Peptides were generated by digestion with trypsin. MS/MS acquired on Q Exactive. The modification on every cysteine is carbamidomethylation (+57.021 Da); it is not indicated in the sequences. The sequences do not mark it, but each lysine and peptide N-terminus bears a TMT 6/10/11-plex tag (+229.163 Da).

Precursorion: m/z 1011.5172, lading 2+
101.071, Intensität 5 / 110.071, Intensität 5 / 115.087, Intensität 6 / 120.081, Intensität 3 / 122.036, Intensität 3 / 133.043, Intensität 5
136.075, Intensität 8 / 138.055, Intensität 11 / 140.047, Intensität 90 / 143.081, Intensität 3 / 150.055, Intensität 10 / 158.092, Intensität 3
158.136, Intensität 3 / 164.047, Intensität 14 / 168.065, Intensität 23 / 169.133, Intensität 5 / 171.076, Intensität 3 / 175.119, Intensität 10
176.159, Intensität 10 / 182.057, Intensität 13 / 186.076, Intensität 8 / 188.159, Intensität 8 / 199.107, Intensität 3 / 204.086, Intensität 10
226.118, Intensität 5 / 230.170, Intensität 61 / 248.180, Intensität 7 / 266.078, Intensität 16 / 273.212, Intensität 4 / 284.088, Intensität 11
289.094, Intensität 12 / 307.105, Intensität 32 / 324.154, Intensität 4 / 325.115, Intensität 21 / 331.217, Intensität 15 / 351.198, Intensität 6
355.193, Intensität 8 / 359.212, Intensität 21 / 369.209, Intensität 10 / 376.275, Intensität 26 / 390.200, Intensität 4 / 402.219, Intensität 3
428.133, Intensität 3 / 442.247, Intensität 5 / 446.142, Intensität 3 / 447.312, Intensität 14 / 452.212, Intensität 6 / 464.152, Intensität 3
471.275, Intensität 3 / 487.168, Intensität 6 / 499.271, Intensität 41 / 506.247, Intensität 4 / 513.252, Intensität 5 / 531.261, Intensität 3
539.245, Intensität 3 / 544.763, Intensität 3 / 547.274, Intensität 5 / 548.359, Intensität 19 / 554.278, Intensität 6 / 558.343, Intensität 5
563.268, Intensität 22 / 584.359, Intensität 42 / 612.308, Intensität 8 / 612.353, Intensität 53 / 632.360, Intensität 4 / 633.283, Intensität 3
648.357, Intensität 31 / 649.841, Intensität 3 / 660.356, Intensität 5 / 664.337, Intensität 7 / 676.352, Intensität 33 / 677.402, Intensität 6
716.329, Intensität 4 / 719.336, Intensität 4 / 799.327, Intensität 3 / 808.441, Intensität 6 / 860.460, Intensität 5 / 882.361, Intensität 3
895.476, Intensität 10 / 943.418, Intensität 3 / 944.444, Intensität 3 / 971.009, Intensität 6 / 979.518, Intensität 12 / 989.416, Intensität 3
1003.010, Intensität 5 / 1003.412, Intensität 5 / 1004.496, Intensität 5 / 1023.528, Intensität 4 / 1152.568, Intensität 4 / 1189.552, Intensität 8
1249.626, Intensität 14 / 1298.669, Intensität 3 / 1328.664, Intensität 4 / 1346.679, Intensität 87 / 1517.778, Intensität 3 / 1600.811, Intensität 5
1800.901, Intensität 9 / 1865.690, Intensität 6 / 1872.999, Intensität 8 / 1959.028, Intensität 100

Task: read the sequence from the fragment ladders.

The precursor's neutral mass is 2021.020 Da, given m/z 1011.5172 and charge 2+.

y ladder, starting at 19.018 for water plus a proton, read from the C-terminus:
y1 376.275: +357.257 = K(+229.16)
y2 447.312: +71.037 = A
y3 548.359: +101.047 = T
y4 677.402: +129.043 = E
y5 808.441: +131.039 = M
y6 895.476: +87.035 = S
y7 1023.528: +128.052 = Q
y8 1152.568: +129.040 = E
y9 1249.626: +97.058 = P
y10 1346.679: +97.053 = P
Delta mass, final y ion to intact peptide (MH+): 675.35 = a gap, left open

b series (read from the N-terminus; start 1.007, a proton):
b1 359.212: +358.205 = E with the terminal +229.16
b2 506.247: +147.035 = M(+15.99)
b3 563.268: +57.021 = G
b4 676.352: +113.084 = L/I

Answer: the peptide is EM(+15.99)GIPPEQSMETAK, with calculated mass 2021.022 Da. Telling L from I takes more than these masses.

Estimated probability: 99%
Fragment assignments: 101.071: Q immonium | 230.170: intact tag | 324.154: internal PPE | 331.217: a1 | 359.212: b1 | 376.275: y1 | 442.247: b2-CH4SO | 447.312: y2 | 452.212: internal PPEQ | 499.271: b3-CH4SO | 506.247: b2 | 539.245: internal PPEQS | 548.359: y3 | 563.268: b3 | 612.353: b4-CH4SO | 648.357: a4 | 676.352: b4 | 677.402: y4 | 808.441: y5 | 895.476: y6 | 979.518: precursor-CH4SO++ | 1003.010: precursor-NH3++ | 1023.528: y7 | 1152.568: y8 | 1249.626: y9 | 1328.664: y10-H2O | 1346.679: y10